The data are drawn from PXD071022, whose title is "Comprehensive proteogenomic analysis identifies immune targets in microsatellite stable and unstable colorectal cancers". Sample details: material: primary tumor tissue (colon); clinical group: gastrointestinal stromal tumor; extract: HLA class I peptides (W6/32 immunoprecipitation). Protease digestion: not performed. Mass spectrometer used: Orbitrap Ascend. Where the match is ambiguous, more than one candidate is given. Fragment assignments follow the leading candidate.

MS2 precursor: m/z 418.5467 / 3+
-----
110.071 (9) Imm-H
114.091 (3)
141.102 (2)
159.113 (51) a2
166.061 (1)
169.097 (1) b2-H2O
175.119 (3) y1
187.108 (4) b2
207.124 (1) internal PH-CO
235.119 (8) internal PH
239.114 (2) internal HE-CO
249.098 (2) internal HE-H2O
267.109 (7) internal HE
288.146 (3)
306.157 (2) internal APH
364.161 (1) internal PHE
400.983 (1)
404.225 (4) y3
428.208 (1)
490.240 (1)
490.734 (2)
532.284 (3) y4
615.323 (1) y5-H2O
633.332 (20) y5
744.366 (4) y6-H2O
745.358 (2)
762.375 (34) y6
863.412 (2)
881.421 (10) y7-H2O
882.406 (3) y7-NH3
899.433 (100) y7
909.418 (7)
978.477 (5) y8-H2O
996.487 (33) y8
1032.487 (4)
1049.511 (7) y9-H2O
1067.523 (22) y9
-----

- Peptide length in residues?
  Peptide length = 11 residues.

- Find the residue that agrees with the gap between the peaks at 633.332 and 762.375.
  The two peaks differ by 129.043; this matches glutamate (E), residue mass 129.043.

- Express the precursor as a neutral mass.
  Computed: 1252.618 Da. Method: (m/z − 1.00728) × 3.

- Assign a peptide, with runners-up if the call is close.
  {"SVAPHETQTQR": 0.99}